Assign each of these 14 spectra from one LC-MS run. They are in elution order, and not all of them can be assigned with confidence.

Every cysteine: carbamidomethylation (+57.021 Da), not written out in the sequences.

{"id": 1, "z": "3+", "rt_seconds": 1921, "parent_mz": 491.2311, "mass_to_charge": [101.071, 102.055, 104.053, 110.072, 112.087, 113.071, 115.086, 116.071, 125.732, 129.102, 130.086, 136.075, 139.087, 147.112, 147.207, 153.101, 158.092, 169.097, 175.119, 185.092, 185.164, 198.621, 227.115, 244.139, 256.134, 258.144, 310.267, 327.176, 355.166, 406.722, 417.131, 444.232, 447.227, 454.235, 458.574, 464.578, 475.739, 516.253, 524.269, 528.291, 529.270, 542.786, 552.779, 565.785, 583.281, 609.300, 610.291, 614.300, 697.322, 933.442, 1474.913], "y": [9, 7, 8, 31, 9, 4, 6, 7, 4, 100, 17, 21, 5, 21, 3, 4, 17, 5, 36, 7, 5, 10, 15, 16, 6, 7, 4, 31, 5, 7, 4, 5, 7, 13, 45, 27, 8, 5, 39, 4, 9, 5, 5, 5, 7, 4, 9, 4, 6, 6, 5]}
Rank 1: SRT[Phospho]PPRSYNASR, probability 0.99
Explained peaks: 112.087 -> imm. R-NH3, 136.075 -> imm. Y, 158.092 -> y1-NH3, 175.119 -> y1, 227.115 -> b2-NH3, 244.139 -> b2, 327.176 -> b3-H3PO4, 447.227 -> y4, 458.574 -> prec-H3PO4+++, 475.739 -> y8++, 524.269 -> y9++, 565.785 -> y10-H3PO4++, 610.291 -> y5, 697.322 -> y6, 933.442 -> y8-NH3

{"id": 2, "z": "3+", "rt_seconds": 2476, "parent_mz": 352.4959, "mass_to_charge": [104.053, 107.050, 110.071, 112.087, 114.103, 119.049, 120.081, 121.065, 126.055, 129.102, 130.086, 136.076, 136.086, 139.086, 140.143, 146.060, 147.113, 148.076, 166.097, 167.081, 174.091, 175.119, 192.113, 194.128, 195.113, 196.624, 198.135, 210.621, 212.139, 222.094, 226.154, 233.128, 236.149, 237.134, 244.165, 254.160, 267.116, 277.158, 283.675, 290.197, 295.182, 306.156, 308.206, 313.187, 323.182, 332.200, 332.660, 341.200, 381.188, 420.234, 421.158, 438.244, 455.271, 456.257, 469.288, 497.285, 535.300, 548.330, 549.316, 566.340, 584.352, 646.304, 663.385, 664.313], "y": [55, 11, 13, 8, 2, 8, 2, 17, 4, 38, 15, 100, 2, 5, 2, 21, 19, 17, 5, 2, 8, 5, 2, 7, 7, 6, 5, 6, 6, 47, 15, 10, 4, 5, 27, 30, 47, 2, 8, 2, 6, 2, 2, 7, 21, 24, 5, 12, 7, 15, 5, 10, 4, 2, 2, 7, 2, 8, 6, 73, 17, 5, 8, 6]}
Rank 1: MYPPRS[Phospho]PK, probability 0.95
Explained peaks: 104.053 -> imm. M, 112.087 -> imm. R-NH3, 129.102 -> y1-H2O, 130.086 -> y1-NH3, 136.076 -> imm. Y, 147.113 -> y1, 195.113 -> int. PP, 226.154 -> y2-H2O, 244.165 -> y2, 254.160 -> int. PR, 267.116 -> a2, 283.675 -> y5-H3PO4++, 313.187 -> y3-H3PO4, 332.200 -> y6-H3PO4++, 332.660 -> y5++, 381.188 -> y6++, 421.158 -> int. PRS[Phospho], 469.288 -> y4-H3PO4, 566.340 -> y5-H3PO4, 646.304 -> y5-H2O, 664.313 -> y5

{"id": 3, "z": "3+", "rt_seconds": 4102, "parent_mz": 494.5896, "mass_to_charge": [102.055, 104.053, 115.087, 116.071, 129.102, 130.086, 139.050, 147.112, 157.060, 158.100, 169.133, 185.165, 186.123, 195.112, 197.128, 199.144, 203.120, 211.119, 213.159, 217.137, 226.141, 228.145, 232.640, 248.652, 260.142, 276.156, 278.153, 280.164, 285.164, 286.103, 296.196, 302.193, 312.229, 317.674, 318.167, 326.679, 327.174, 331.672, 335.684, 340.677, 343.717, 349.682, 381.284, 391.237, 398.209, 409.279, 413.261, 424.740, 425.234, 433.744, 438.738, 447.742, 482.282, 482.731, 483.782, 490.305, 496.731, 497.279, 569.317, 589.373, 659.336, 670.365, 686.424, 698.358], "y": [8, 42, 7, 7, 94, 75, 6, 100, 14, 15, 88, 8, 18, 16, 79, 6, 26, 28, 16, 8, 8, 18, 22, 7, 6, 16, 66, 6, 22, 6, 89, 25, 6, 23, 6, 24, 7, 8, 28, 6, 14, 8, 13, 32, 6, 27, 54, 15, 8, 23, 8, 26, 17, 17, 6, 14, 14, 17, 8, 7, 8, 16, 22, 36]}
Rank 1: ARGKSS[Phospho]EPVVIMK, probability 0.50 / ARGKS[Phospho]SEPVVIMK, probability 0.45
Too few site-determining ions to place the modification firmly.
Explained peaks (first sequence): 102.055 -> imm. E, 104.053 -> imm. M, 129.102 -> y1-H2O, 130.086 -> y1-NH3, 147.112 -> y1, 169.133 -> int. PV-CO, 185.165 -> int. VI-CO, 186.123 -> int. GK, 197.128 -> int. PV, 199.144 -> int. VV, 211.119 -> b2-NH3, 213.159 -> int. VI, 228.145 -> b2, 260.142 -> y2-H2O, 278.153 -> y2, 285.164 -> b3, 296.196 -> int. PVV, 312.229 -> int. VVI, 343.717 -> y6++, 349.682 -> b7-H3PO4++, 391.237 -> y3, 398.209 -> b8-H3PO4++, 409.279 -> int. PVVI, 413.261 -> b4, 447.742 -> b9-H3PO4++, 482.282 -> b5-H2O, 482.731 -> y8-H2O++, 490.305 -> y4, 496.731 -> b9++, 497.279 -> b10-H3PO4++, 569.317 -> b6-H3PO4, 589.373 -> y5, 686.424 -> y6, 698.358 -> b7-H3PO4

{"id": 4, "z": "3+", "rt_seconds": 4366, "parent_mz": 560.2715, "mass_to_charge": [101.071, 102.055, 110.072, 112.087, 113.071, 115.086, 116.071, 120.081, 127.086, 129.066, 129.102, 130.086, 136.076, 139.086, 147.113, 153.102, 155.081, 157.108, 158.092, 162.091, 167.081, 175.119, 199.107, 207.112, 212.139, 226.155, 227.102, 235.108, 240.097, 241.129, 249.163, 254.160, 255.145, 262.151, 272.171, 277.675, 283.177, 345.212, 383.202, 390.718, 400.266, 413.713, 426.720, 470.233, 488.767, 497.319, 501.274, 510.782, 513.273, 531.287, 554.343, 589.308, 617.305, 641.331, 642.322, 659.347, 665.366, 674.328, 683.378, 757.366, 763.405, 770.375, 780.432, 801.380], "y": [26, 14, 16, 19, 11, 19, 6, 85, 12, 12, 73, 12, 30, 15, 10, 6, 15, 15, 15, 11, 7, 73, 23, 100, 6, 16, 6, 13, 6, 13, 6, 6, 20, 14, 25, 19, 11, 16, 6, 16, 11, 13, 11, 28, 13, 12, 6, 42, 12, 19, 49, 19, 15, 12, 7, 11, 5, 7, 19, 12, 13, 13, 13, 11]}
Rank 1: RPESFTT[Phospho]PEGPKPR, probability 0.60 / RPESFT[Phospho]TPEGPKPR, probability 0.40
Too few site-determining ions to place the modification firmly.
Explained peaks (first sequence): 102.055 -> imm. E, 112.087 -> imm. R-NH3, 120.081 -> imm. F, 157.108 -> y1-H2O, 158.092 -> y1-NH3, 175.119 -> y1, 249.163 -> y4++, 254.160 -> b2, 255.145 -> y2-NH3, 272.171 -> y2, 277.675 -> y5++, 283.177 -> int. GPK, 383.202 -> b3, 390.718 -> y7++, 400.266 -> y3, 470.233 -> b4, 497.319 -> y4, 554.343 -> y5, 589.308 -> a5, 617.305 -> b5, 665.366 -> y6-H2O, 683.378 -> y6, 763.405 -> y7-NH3, 780.432 -> y7, 801.380 -> b7-H3PO4

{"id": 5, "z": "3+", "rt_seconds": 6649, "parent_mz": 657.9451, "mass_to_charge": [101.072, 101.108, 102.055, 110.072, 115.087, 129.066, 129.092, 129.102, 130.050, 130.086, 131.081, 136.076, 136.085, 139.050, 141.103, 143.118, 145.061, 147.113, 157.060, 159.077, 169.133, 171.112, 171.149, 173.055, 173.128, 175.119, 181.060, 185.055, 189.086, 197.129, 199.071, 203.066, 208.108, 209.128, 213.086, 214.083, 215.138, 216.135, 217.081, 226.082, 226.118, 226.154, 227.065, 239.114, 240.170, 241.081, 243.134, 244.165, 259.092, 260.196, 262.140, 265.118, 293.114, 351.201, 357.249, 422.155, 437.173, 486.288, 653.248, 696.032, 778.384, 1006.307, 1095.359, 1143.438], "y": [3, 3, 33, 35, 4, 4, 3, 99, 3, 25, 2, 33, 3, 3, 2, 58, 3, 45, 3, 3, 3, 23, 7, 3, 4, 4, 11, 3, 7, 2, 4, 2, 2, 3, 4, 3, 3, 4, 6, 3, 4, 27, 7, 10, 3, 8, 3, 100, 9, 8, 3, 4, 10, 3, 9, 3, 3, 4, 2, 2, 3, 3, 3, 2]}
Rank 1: VASETHSEGS[Phospho]EYEELPK, probability 0.50 / VASETHS[Phospho]EGSEYEELPK, probability 0.20 / VAS[Phospho]ETHSEGSEYEELPK, probability 0.10 / VASET[Phospho]HSEGSEYEELPK, probability 0.10
Too few site-determining ions to place the modification firmly.
Explained peaks (first sequence): 101.108 -> imm. K, 102.055 -> imm. E, 110.072 -> imm. H, 129.102 -> y1-H2O, 130.086 -> y1-NH3, 131.081 -> int. AS-CO, 136.076 -> imm. Y, 143.118 -> a2, 147.113 -> y1, 159.077 -> int. AS, 171.112 -> b2, 189.086 -> int. SE-CO, 199.071 -> int. SE-H2O, 215.138 -> int. EL-CO, 217.081 -> int. SE, 226.154 -> y2-H2O, 239.114 -> int. TH, 241.081 -> int. EE-H2O, 243.134 -> int. EL, 244.165 -> y2, 259.092 -> int. EE, 265.118 -> int. EY-CO, 293.114 -> int. EY, 357.249 -> y3, 422.155 -> int. EYE, 486.288 -> y4

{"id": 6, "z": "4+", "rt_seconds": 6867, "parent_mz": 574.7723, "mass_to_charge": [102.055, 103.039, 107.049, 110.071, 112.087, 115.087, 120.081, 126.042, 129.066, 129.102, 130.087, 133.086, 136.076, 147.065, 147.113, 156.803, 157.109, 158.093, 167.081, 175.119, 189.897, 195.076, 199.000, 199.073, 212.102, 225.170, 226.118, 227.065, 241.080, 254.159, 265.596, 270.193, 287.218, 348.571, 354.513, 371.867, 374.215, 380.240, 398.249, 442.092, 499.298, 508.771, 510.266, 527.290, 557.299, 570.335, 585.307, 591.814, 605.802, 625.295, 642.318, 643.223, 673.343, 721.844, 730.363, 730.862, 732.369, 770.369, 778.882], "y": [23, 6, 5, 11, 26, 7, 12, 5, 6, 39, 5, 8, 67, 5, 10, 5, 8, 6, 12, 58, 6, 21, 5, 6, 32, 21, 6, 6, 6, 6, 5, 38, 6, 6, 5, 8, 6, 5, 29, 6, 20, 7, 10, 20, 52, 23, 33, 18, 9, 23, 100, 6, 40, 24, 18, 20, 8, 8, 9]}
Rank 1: RLQEDPNYS[Phospho]PQRFPNAQR, probability 0.99
Explained peaks: 102.055 -> imm. E, 112.087 -> imm. R-NH3, 120.081 -> imm. F, 136.076 -> imm. Y, 157.109 -> y1-H2O, 158.093 -> y1-NH3, 175.119 -> y1, 212.102 -> int. PN, 226.118 -> int. PQ, 270.193 -> b2, 371.867 -> y9+++, 374.215 -> y3, 380.240 -> b3-H2O, 398.249 -> b3, 499.298 -> a4, 508.771 -> y8++, 510.266 -> b4-NH3, 527.290 -> b4, 557.299 -> y9++, 585.307 -> y5, 591.814 -> y10-H3PO4++, 625.295 -> b5-NH3, 642.318 -> b5, 673.343 -> y11-H3PO4++, 730.363 -> y12-H3PO4++, 730.862 -> y12-H3PO4++ isotope, 732.369 -> y6, 778.882 -> y13-H3PO4++

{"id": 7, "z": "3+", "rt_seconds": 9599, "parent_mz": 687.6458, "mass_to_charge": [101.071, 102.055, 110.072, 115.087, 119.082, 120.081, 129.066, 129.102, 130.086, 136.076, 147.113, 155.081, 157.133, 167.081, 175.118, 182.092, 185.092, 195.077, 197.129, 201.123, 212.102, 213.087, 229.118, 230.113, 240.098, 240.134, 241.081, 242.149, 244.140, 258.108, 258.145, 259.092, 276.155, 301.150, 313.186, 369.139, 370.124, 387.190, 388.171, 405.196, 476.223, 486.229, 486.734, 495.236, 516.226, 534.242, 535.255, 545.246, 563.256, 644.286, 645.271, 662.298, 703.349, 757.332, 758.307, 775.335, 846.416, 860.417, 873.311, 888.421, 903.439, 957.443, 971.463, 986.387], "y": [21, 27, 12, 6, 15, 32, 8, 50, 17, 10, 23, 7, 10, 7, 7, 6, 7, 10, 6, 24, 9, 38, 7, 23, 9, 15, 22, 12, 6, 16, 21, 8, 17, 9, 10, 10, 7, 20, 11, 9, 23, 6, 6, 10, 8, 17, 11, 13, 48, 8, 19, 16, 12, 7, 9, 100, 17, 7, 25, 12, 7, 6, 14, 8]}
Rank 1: RSYSS[Phospho]PDITQAIQEEEK, probability 0.55 / RSYS[Phospho]SPDITQAIQEEEK, probability 0.40
Too few site-determining ions to place the modification firmly.
Explained peaks (first sequence): 101.071 -> imm. Q, 102.055 -> imm. E, 129.102 -> y1-H2O, 130.086 -> y1-NH3, 136.076 -> imm. Y, 147.113 -> y1, 185.092 -> int. PD-CO, 201.123 -> int. DI-CO, 212.102 -> int. TQ-H2O, 213.087 -> int. PD, 229.118 -> int. DI, 230.113 -> int. TQ, 240.098 -> int. QE-H2O, 241.081 -> int. EE-H2O, 242.149 -> int. IQ, 244.140 -> b2, 258.108 -> int. QE, 258.145 -> y2-H2O, 259.092 -> int. EE, 276.155 -> y2, 301.150 -> int. TQA, 313.186 -> int. QAI, 387.190 -> y3-H2O, 388.171 -> y3-NH3, 405.196 -> y3, 476.223 -> b4-H2O, 495.236 -> b9-H3PO4++, 516.226 -> y4-H2O, 534.242 -> y4, 563.256 -> b5-H3PO4, 644.286 -> y5-H2O, 645.271 -> y5-NH3, 662.298 -> y5, 775.335 -> b7-H3PO4, 846.416 -> y7, 860.417 -> y15-H3PO4++, 873.311 -> b7, 888.421 -> b8-H3PO4, 957.443 -> y8-NH3, 986.387 -> b8

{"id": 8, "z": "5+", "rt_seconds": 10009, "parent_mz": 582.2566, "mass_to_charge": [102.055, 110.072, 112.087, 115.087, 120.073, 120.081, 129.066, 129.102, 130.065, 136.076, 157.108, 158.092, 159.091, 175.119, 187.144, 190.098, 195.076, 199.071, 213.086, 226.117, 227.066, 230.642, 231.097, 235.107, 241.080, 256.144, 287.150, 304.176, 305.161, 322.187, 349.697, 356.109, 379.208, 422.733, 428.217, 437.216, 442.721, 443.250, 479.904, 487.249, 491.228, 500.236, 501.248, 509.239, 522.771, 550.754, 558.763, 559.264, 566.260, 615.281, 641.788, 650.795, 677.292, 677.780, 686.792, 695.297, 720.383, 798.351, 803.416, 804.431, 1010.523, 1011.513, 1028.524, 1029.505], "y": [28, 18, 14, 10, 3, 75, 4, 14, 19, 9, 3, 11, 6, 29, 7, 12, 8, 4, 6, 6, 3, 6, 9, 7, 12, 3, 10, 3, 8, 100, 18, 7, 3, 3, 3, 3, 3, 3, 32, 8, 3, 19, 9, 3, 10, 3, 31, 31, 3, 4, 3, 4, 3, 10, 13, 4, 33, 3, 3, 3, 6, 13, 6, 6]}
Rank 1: EEDFRRPS[Phospho]EEDFRRPWEEDFR, probability 0.90
Explained peaks: 102.055 -> a1, 112.087 -> imm. R-NH3, 120.081 -> imm. F, 157.108 -> y1-H2O, 158.092 -> y1-NH3, 159.091 -> imm. W, 175.119 -> y1, 231.097 -> a2, 241.080 -> b2-H2O, 304.176 -> y2-H2O, 305.161 -> y2-NH3, 322.187 -> y2, 356.109 -> b3-H2O, 437.216 -> y3, 479.904 -> y10+++, 500.236 -> b8-H3PO4++, 558.763 -> y8-H2O++, 559.264 -> y8-H2O++ isotope, 566.260 -> y4, 677.292 -> b5, 686.792 -> b11-H3PO4++, 695.297 -> y5

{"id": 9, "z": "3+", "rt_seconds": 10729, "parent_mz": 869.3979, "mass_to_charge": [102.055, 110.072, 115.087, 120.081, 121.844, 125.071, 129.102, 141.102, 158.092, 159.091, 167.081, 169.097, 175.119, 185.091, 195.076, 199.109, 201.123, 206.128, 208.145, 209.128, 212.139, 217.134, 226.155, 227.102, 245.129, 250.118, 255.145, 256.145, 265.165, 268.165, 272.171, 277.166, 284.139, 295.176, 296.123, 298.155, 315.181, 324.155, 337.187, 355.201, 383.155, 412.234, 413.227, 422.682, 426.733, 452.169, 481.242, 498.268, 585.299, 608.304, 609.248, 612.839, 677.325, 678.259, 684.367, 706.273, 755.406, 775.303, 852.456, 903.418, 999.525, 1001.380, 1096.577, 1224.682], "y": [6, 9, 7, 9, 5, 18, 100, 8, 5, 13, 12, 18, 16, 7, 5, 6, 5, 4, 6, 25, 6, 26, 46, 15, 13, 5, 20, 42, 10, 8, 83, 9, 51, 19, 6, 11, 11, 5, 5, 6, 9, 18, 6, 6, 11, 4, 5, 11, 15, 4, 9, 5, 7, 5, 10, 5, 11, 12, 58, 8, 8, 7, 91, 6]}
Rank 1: KPS[Phospho]PSES[Phospho]PEPWKPFPAVSPEPR, probability 0.95
Explained peaks: 102.055 -> imm. E, 120.081 -> imm. F, 141.102 -> int. PA-CO, 158.092 -> y1-NH3, 159.091 -> imm. W, 167.081 -> int. PS-H2O, 169.097 -> int. PA, 175.119 -> y1, 185.091 -> int. PS, 199.109 -> int. PE-CO, 208.145 -> b2-H2O, 209.128 -> b2-NH3, 217.134 -> int. PF-CO, 226.155 -> b2, 227.102 -> int. PE, 245.129 -> int. PF, 255.145 -> y2-NH3, 256.145 -> int. PW-CO, 268.165 -> int. PAV, 272.171 -> y2, 284.139 -> int. PW, 295.176 -> b3-H3PO4, 315.181 -> int. WK, 324.155 -> int. PEP, 412.234 -> int. PWK, 426.733 -> y8++, 481.242 -> y4-NH3, 498.268 -> y4, 585.299 -> y5, 608.304 -> b6-H3PO4, 612.839 -> y11++, 684.367 -> y6, 706.273 -> b6, 755.406 -> y7, 775.303 -> b7-H3PO4, 852.456 -> y8, 999.525 -> y9, 1096.577 -> y10, 1224.682 -> y11

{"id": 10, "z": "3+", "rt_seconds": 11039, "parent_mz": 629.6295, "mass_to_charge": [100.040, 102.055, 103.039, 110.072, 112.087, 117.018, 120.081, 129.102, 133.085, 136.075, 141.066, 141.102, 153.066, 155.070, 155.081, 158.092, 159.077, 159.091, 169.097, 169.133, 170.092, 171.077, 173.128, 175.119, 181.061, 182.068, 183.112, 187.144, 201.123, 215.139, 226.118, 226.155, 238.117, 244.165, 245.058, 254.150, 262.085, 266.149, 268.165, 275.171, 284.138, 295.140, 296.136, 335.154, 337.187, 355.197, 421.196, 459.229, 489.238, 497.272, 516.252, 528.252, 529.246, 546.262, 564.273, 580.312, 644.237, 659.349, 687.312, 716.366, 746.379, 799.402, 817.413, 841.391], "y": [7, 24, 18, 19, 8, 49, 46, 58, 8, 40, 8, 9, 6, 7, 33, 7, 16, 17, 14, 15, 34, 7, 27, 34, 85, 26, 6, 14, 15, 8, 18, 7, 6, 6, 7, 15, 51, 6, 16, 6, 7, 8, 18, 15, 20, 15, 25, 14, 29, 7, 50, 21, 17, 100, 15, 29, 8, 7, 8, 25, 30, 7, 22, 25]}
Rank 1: NM[Oxidation]PGLSAATLASLGGTSS[Phospho]R, probability 0.40 / NM[Oxidation]PGLSAATLASLGGTS[Phospho]SR, probability 0.30 / NM[Oxidation]PGLSAATLASLGGT[Phospho]SSR, probability 0.25
Too few site-determining ions to place the modification firmly.
Explained peaks (first sequence): 112.087 -> imm. R-NH3, 158.092 -> y1-NH3, 175.119 -> y1, 245.058 -> b2-NH3, 262.085 -> b2, 268.165 -> int. PGL, 295.140 -> b3-CH4SO, 355.197 -> int. PGLS, 489.238 -> y5-H3PO4, 497.272 -> int. PGLSAA, 529.246 -> b5, 546.262 -> y6-H3PO4, 644.237 -> y6, 659.349 -> y7-H3PO4, 687.312 -> b7, 746.379 -> y8-H3PO4, 817.413 -> y9-H3PO4, 841.391 -> b9-H2O

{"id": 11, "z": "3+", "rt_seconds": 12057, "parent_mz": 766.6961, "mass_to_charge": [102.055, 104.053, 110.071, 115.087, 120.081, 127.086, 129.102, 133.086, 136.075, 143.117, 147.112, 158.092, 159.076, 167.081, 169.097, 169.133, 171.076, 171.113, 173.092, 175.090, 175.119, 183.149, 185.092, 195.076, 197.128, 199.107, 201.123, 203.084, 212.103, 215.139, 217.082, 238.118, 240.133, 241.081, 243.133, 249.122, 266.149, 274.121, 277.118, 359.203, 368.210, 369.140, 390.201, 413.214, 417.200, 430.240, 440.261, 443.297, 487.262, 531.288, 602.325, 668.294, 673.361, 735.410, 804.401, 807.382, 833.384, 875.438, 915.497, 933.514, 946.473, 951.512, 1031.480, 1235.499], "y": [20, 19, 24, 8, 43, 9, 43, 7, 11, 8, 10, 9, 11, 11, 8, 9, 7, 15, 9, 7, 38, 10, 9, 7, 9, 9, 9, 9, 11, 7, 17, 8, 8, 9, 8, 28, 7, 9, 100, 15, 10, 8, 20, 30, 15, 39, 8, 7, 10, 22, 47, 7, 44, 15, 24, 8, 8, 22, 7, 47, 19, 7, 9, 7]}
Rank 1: TDTS[Phospho]PVLETAGTVAAMAATPSAR, probability 0.60 / TDT[Phospho]SPVLETAGTVAAMAATPSAR, probability 0.10 / TDTSPVLETAGT[Phospho]VAAMAATPSAR, probability 0.10 / TDTSPVLET[Phospho]AGTVAAMAATPSAR, probability 0.05
Too few site-determining ions to place the modification firmly.
Explained peaks (first sequence): 102.055 -> imm. E, 104.053 -> imm. M, 158.092 -> y1-NH3, 175.119 -> y1, 217.082 -> b2, 266.149 -> y5++, 274.121 -> int. AAM, 413.214 -> y4-NH3, 430.240 -> y4, 531.288 -> y5, 602.325 -> y6, 673.361 -> y7, 804.401 -> y8, 875.438 -> y9, 946.473 -> y10

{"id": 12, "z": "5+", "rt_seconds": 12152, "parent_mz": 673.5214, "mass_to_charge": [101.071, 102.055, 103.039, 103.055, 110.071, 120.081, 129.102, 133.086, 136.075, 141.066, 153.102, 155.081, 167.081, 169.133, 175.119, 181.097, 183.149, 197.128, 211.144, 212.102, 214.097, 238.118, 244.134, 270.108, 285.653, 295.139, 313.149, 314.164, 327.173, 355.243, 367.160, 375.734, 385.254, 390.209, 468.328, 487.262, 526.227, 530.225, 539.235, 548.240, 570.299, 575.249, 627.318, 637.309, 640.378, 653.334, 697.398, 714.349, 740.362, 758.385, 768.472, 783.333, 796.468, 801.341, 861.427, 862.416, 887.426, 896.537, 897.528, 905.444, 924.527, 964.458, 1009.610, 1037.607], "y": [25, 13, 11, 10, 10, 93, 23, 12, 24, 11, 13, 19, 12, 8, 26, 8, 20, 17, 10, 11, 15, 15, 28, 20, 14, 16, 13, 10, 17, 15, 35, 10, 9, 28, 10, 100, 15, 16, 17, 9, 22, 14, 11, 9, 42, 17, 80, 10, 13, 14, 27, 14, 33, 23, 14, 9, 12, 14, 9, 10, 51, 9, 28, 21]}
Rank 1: RVVLGDGVQLPPGDYSTT[Phospho]PGGTLFSTT[Phospho]PGGTR, probability 0.30 / RVVLGDGVQLPPGDYSTTPGGT[Phospho]LFSTT[Phospho]PGGTR, probability 0.15 / RVVLGDGVQLPPGDYS[Phospho]TTPGGTLFSTT[Phospho]PGGTR, probability 0.15 / RVVLGDGVQLPPGDY[Phospho]STTPGGTLFSTT[Phospho]PGGTR, probability 0.10
Too few site-determining ions to place the modification firmly.
Explained peaks (first sequence): 101.071 -> imm. Q, 120.081 -> b2-NH3++, 136.075 -> imm. Y, 155.081 -> int. PG, 175.119 -> y1, 183.149 -> int. LP-CO, 211.144 -> int. LP, 212.102 -> int. PGG, 244.134 -> y5++, 270.108 -> int. PGD, 285.653 -> y6-H3PO4++, 313.149 -> int. PGGT, 355.243 -> b3, 367.160 -> int. PPGD, 390.209 -> y4, 468.328 -> b4, 487.262 -> y5, 530.225 -> int. PPGDY, 570.299 -> y6-H3PO4, 640.378 -> b6, 697.398 -> b7, 758.385 -> y8-H3PO4, 768.472 -> a8, 796.468 -> b8, 896.537 -> a9, 905.444 -> y9-H3PO4, 924.527 -> b9, 1009.610 -> a10, 1037.607 -> b10

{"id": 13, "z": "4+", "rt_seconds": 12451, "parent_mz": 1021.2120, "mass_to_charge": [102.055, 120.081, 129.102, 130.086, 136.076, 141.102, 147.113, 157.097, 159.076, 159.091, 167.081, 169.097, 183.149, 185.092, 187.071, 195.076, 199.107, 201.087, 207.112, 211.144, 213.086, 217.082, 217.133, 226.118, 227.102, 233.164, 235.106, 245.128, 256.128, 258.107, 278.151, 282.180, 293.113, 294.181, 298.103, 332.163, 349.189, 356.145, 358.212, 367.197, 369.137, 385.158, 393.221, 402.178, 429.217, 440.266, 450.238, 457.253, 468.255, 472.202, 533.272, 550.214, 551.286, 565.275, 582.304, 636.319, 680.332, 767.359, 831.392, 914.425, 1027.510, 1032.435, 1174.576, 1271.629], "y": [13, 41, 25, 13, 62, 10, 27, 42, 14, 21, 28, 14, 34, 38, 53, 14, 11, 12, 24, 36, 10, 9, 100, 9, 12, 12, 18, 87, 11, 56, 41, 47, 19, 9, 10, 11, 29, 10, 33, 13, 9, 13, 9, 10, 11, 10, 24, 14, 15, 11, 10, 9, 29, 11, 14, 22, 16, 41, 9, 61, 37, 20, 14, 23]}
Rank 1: GEAYEPLAWNPEESTGGPHSAPPTAPS[Phospho]PFLFSETTAMK, probability 0.25 / GEAYEPLAWNPEES[Phospho]TGGPHSAPPTAPSPFLFSETTAMK, probability 0.25 / GEAYEPLAWNPEESTGGPHS[Phospho]APPTAPSPFLFSETTAMK, probability 0.15 / GEAYEPLAWNPEEST[Phospho]GGPHSAPPTAPSPFLFSETTAMK, probability 0.10
Too few site-determining ions to place the modification firmly.
Explained peaks (first sequence): 102.055 -> imm. E, 120.081 -> imm. F, 129.102 -> y1-H2O, 130.086 -> y1-NH3, 136.076 -> imm. Y, 141.102 -> int. AP-CO, 147.113 -> y1, 159.076 -> a2, 159.091 -> imm. W, 169.097 -> int. AP, 183.149 -> int. PL-CO, 187.071 -> b2, 199.107 -> int. PT, 201.087 -> int. EA, 207.112 -> int. AY-CO, 211.144 -> int. PL, 217.082 -> int. ES, 217.133 -> int. PF-CO, 227.102 -> int. EP, 235.106 -> int. AY, 245.128 -> int. PF, 256.128 -> int. SAP, 258.107 -> b3, 278.151 -> y2, 282.180 -> int. PLA, 293.113 -> int. YE, 332.163 -> y3-NH3, 349.189 -> y3, 356.145 -> int. PEE, 358.212 -> int. PFL, 367.197 -> int. APPT, 450.238 -> y4, 533.272 -> y5-H2O, 550.214 -> b5, 551.286 -> y5, 582.304 -> int. PLAWN, 636.319 -> y11++, 680.332 -> y6, 767.359 -> y7, 831.392 -> b8, 914.425 -> y8, 1027.510 -> y9, 1174.576 -> y10, 1271.629 -> y11

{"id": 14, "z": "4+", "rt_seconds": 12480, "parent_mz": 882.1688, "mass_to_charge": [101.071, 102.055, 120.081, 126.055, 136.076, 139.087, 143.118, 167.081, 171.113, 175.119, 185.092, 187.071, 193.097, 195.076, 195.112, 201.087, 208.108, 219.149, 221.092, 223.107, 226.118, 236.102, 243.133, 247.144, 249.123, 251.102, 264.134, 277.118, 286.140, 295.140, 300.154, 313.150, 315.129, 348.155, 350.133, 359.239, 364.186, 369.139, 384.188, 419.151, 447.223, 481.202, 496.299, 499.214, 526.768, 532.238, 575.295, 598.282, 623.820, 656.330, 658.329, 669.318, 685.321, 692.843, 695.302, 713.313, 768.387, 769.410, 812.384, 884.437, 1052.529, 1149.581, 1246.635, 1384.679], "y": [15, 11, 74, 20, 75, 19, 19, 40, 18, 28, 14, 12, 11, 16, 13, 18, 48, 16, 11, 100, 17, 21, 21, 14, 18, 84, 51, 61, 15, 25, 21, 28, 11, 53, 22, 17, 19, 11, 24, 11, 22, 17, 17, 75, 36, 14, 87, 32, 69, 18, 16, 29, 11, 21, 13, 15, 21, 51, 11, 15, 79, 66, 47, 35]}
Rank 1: SYIEGYVPSQADVAVFEAVSS[Phospho]PPPADLCHALR, probability 0.75 / SYIEGYVPSQADVAVFEAVS[Phospho]SPPPADLCHALR, probability 0.05 / SYIEGYVPS[Phospho]QADVAVFEAVSSPPPADLCHALR, probability 0.05
Too few site-determining ions to place the modification firmly.
Explained peaks (first sequence): 101.071 -> imm. Q, 102.055 -> imm. E, 120.081 -> imm. F, 136.076 -> imm. Y, 143.118 -> int. VA-CO, 167.081 -> int. PS-H2O, 171.113 -> int. VA, 175.119 -> y1, 185.092 -> int. PS, 187.071 -> int. EG, 193.097 -> int. GY-CO, 195.112 -> int. PP, 201.087 -> int. EA, 219.149 -> int. VF-CO, 221.092 -> int. GY, 223.107 -> a2, 243.133 -> int. IE, 247.144 -> int. VF, 249.123 -> int. FE-CO, 251.102 -> b2, 277.118 -> int. FE, 286.140 -> int. ADV, 295.140 -> int. PSQ-H2O, 300.154 -> int. IEG, 313.150 -> int. PSQ, 315.129 -> int. QAD, 348.155 -> int. FEA, 350.133 -> int. EGY, 359.239 -> y3, 364.186 -> b3, 384.188 -> int. PSQA, 447.223 -> int. YVPS, 496.299 -> y4, 499.214 -> int. PSQAD, 526.768 -> y9++, 532.238 -> b5-H2O, 575.295 -> y10++, 598.282 -> int. PSQADV, 623.820 -> y11++, 656.330 -> y5, 658.329 -> y12-H3PO4++, 685.321 -> a6, 695.302 -> b6-H2O, 713.313 -> b6, 769.410 -> y6, 812.384 -> b7, 884.437 -> y7, 1052.529 -> y9, 1149.581 -> y10, 1246.635 -> y11

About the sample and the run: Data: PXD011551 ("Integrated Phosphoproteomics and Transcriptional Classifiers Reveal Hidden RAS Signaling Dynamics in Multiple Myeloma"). The sample derives from Homo sapiens. Experimental condition: health: multiple myeloma; strain: MM.1S; extract: phosphopeptide enrichment (Fe3+-IMAC). The protein sample was treated with trypsin for digestion. Data were collected with HCD fragmentation on Q Exactive Plus.